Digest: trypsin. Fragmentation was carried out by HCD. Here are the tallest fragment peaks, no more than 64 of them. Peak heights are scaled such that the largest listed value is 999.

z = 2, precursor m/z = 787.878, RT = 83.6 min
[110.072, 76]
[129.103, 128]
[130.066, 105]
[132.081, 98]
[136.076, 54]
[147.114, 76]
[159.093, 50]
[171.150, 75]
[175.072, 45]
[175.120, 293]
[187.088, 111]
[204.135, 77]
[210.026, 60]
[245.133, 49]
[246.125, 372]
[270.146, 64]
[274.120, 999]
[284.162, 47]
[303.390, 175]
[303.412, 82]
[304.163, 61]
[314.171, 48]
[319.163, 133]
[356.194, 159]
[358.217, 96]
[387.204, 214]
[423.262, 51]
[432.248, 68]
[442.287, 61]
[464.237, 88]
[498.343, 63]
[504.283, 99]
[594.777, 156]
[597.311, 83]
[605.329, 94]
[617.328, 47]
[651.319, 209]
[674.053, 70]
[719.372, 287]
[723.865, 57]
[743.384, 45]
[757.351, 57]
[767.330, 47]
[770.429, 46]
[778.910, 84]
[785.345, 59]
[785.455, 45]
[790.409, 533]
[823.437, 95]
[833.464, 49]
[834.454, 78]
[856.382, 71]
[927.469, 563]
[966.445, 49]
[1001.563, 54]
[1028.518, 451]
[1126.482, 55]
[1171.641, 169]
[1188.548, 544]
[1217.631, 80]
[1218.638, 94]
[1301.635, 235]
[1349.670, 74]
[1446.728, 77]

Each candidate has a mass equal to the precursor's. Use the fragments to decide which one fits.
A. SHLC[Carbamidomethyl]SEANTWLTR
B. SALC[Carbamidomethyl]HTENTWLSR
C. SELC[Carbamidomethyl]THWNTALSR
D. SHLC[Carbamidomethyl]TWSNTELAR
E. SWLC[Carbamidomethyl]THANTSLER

It is E, SWLC[Carbamidomethyl]THANTSLER.

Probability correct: 99%
Interpreted peaks: immonium H (110.072) | immonium W (159.093) | y(1) (175.120) | a(2) (246.125) | b(2) (274.120) | y(2) (304.163) | b(3) (387.204) | y(8)^2 (464.237) | y(4) (504.283) | y(10)^2 (594.777) | y(5) (605.329) | y(11)^2 (651.319) | y(6) (719.372) | a(6) (757.351) | b(6)-H2O (767.330) | b(6) (785.345) | y(7) (790.409) | b(7) (856.382) | y(8) (927.469) | y(9) (1028.518) | y(10) (1188.548) | y(11) (1301.635)